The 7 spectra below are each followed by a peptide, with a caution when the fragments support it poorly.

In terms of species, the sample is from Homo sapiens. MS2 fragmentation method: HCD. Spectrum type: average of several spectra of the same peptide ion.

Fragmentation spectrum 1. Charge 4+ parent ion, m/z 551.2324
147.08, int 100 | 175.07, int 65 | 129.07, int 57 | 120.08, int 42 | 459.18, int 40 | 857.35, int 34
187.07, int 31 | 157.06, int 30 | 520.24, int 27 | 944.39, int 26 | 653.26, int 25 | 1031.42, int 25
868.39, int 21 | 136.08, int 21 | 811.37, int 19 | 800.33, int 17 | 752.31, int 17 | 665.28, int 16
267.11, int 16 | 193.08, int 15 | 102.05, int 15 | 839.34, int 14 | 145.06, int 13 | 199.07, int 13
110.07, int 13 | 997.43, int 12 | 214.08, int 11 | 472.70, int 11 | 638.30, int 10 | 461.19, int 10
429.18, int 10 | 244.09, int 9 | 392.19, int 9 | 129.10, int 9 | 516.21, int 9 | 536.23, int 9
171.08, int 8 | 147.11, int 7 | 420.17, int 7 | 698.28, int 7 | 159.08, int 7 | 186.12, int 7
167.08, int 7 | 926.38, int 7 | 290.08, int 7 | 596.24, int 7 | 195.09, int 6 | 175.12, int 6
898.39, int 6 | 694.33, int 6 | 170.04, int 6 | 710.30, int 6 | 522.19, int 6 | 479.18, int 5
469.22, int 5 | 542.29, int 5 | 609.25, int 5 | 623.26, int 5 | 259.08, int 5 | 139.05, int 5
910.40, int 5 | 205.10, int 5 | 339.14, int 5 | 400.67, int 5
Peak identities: 193.08 is y2 +SS | 459.18 is y4 +HE | 596.24 is y5 +H | 653.26 is y6 +G | 800.33 is y7 +F | 400.67 is y7 2+ | 857.35 is y8 +G | 429.18 is y8 2+ | 944.39 is y9 +S | 472.70 is y9 2+ | 1031.42 is y10 +S | 516.21 is y10 2+ | 609.25 is y12 2+ +GE | 175.07 is b2 +SS | 839.34 is y8-H2O | 420.17 is y8-H2O 2+ | 926.38 is y9-H2O | 157.06 is b2-H2O | 244.09 is b3-H2O | 147.08 is a2 | 145.06 is int. SG | 159.08 is int. GE-CO | 187.07 is int. GE | 195.09 is int. HG | 205.10 is int. GF | 267.11 is int. HE | 339.14 is int. HGSG | 461.19 is int. GHHE | 102.05 is imm(E) | 110.07 is imm(H) | 120.08 is imm(F)
Assignment: SSSSGQHGSGLGESSGFGHHESS (fairly high)
PTMs: none; Calculated monoisotopic mass: 2200.9006 Da; Bond coverage: 10 of 22; Residues whose order the peaks leave open: S3-L11, G12-E13, H20-E21

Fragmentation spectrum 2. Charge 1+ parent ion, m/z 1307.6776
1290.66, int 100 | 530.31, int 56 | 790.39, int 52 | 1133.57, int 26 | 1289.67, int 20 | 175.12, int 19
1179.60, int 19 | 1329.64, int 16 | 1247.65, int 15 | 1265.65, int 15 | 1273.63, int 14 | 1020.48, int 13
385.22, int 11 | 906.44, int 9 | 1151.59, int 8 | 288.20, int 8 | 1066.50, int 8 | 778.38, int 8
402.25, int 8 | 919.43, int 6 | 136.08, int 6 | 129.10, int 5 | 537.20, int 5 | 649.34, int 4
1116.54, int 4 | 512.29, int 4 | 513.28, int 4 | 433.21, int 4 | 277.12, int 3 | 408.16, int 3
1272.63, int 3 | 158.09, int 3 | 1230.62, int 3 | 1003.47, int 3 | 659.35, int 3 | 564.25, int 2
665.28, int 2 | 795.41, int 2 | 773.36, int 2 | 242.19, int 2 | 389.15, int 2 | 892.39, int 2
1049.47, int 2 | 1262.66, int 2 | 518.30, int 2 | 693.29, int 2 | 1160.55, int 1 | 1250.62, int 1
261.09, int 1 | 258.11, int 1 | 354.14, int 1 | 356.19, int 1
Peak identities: 175.12 is y1 +R | 288.20 is y2 +L | 402.25 is y3 +N | 530.31 is y4 +Q | 659.35 is y5 +E | 790.39 is y6 +M | 919.43 is y7 +E | 1066.50 is y8 +F | 242.19 is b2 +IK | 518.30 is b4 +FE | 649.34 is b5 +M | 778.38 is b6 +E | 906.44 is b7 +Q | 1020.48 is b8 +N | 1133.57 is b9 +L | 512.29 is y4-H2O | 773.36 is y6-NH3 | 1049.47 is y8-NH3 | 1003.47 is b8-NH3 | 1116.54 is b9-NH3 | 1289.67 is prec-H2O | 1290.66 is prec-NH3 | 258.11 is int. EQ | 261.09 is int. EM | 277.12 is int. FE | 356.19 is int. QNL | 389.15 is int. MEQ | 408.16 is int. FEM | 537.20 is int. FEME
Assignment: IKFEMEQNLR (high)
PTMs: none; Calculated monoisotopic mass: 1306.6704 Da; Bond coverage: 8 of 9; Residues whose order the peaks leave open: I1-K2

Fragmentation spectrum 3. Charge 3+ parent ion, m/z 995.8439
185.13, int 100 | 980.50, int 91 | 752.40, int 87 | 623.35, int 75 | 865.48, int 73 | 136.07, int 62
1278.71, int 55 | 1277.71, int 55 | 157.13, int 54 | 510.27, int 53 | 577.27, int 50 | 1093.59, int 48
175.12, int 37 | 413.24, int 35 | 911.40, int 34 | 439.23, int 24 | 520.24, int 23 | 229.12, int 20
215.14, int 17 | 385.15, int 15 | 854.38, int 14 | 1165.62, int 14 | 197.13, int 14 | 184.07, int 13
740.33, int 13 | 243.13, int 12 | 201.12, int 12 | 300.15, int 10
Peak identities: 175.12 is y1 +R | 439.23 is y3 +TY | 510.27 is y4 +A | 623.35 is y5 +I | 752.40 is y6 +E | 865.48 is y7 +I | 980.50 is y8 +D | 1093.59 is y9 +L | 157.13 is int. IA-CO | 185.13 is int. IA | 201.12 is int. EV-CO | 215.14 is int. IE-CO | 229.12 is int. EV | 243.13 is int. IE | 520.24 is int. YQEV | 577.27 is int. REYQ | 136.07 is imm(Y)
Assignment: AC(+57.02)LIREYQEVMNSKLGLDIEIATYR (fairly high)
PTMs: carbamidomethylation on C2; Calculated monoisotopic mass: 2984.5100 Da; Bond coverage: 8 of 24; Residues whose order the peaks leave open: A1-G16, T23-Y24

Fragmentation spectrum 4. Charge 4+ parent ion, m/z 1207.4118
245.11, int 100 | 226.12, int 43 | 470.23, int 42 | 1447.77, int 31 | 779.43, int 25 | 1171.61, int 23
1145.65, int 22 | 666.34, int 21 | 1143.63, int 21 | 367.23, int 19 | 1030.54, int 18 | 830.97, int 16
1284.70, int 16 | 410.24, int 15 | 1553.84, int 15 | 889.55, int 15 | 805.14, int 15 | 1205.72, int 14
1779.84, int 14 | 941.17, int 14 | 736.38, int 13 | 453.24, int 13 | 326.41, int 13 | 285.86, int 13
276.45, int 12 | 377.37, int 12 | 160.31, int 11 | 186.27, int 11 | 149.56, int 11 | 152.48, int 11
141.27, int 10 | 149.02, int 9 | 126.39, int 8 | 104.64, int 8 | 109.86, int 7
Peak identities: 245.11 is y2 +PE | 470.23 is y4 +PQ | 666.34 is y6 +PV | 779.43 is y7 +L | 1145.65 is y11 | 736.38 is b6 | 1171.61 is b10 | 1284.70 is b11 +I | 1447.77 is b12 +Y | 1143.63 is a10 | 226.12 is int. QP | 367.23 is int. PAVV | 410.24 is int. PLAQ | 453.24 is int. LPQN
Assignment: IYPSFQPQPLIYPFVEPIPYGFLPQNILPLAQPAVVLPVPQPE (low)

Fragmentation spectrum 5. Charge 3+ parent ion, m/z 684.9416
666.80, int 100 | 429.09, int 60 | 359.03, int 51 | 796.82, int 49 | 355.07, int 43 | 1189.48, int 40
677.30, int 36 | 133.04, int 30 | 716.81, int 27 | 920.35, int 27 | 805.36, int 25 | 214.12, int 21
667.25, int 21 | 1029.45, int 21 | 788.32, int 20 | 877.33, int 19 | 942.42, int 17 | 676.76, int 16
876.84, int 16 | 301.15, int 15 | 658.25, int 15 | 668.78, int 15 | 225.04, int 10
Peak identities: 677.30 is y6 | 805.36 is y7 +Q | 942.42 is y8 +H | 1029.45 is y9 +S | 1189.48 is y10 +C(+57.02) | 716.81 is y13 2+ +GSV | 796.82 is y14 2+ +C(+57.02) | 876.84 is y15 2+ +C(+57.02) | 920.35 is y16 2+ +S | 214.12 is b2 +VN | 301.15 is b3 +S | 133.04 is imm(C(cam)) | 877.33 is y15 2+ isotope
Assignment: VNSC(+57.02)C(+57.02)GSVC(+57.02)SHQGC(+57.02)GRDL (high)
PTMs: carbamidomethylation on C4, carbamidomethylation on C5, carbamidomethylation on C9 and carbamidomethylation on C14; Calculated monoisotopic mass: 2051.8030 Da; Bond coverage: 9 of 17; Residues whose order the peaks leave open: V1-N2, G6-V8, G13-L18

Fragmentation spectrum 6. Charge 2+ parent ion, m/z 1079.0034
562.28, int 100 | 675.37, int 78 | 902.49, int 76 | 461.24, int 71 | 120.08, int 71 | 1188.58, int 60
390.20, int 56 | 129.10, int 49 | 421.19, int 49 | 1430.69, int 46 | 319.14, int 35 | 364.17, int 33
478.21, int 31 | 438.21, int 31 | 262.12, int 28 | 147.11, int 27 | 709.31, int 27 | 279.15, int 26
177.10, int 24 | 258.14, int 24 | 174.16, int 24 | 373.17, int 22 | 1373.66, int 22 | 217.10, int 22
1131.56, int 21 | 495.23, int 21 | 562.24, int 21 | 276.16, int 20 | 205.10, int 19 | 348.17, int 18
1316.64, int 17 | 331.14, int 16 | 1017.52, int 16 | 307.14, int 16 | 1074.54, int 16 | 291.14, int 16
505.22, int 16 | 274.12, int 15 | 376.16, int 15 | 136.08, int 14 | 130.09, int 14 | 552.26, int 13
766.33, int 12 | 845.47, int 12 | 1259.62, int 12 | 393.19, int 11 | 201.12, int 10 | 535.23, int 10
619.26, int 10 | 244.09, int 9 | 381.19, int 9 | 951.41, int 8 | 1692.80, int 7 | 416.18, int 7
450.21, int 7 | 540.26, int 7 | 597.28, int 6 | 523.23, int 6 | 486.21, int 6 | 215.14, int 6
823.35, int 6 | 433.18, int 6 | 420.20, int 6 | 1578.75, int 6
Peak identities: 147.11 is y1 +K | 276.16 is y2 +E | 390.20 is y3 +N | 461.24 is y4 +A | 562.28 is y5 +T | 675.37 is y6 +L | 845.47 is y8 +GI | 902.49 is y9 +G | 1017.52 is y10 +D | 1074.54 is y11 +G | 1131.56 is y12 +G | 1188.58 is y13 +G | 1259.62 is y14 +A | 1316.64 is y15 +G | 1373.66 is y16 +G | 1430.69 is y17 +G | 205.10 is b2 +GF | 262.12 is b3 +G | 319.14 is b4 +G | 523.23 is b6 +FG | 129.10 is y1-H2O | 130.09 is y1-NH3 | 258.14 is y2-H2O | 373.17 is y3-NH3 | 505.22 is b6-H2O | 562.24 is b7-H2O | 709.31 is b8-H2O | 766.33 is b9-H2O | 823.35 is b10-H2O | 951.41 is b12-H2O | 177.10 is a2 | 291.14 is a4 | 495.23 is a6 | 215.14 is int. LT | 244.09 is int. NE | 416.18 is int. TANE | 120.08 is imm(F)
Assignment: GFGGFGGFGGGAGGGDGGILTANEK (high)
PTMs: none; Calculated monoisotopic mass: 2155.9923 Da; Bond coverage: 20 of 24; Residues whose order the peaks leave open: G1-F2, F5-G6, G7-F8, G18-I19

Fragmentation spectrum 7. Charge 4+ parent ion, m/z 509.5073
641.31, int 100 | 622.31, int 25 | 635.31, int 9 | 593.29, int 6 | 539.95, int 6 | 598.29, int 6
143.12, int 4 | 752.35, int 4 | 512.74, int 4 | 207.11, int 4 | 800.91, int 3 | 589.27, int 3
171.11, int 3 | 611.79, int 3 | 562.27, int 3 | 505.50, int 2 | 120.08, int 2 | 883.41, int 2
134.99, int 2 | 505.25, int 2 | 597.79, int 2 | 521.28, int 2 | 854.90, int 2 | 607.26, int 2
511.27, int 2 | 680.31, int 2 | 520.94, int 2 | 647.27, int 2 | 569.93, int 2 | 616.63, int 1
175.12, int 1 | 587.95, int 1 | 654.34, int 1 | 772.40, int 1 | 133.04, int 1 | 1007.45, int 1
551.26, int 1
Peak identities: 175.12 is y1 +R | 607.26 is y6 | 512.74 is y10 2+ | 562.27 is y11 2+ +V | 597.79 is y12 2+ +A | 654.34 is y13 2+ +I | 520.94 is y15 3+ +PR | 539.95 is y16 3+ +G | 593.29 is y17 3+ +C(+57.02) | 622.31 is y18 3+ +S | 641.31 is y19 3+ +G | 171.11 is b2 +LG | 1007.45 is y10-NH3 | 772.40 is y15-NH3 2+ | 800.91 is y16-NH3 2+ | 143.12 is a2 | 505.25 is prec-NH3 4+ | 120.08 is imm(F) | 133.04 is imm(C(cam)) | 505.50 is prec-NH3 4+ isotope | 521.28 is y15 3+ isotope
Assignment: LGSC(+57.02)GPRIAVGGFRAGSC(+57.02)GR (high)
PTMs: carbamidomethylation on C4 and carbamidomethylation on C18; Calculated monoisotopic mass: 2034.0000 Da; Bond coverage: 11 of 19; Residues whose order the peaks leave open: P6-R7, G11-R14, A15-G19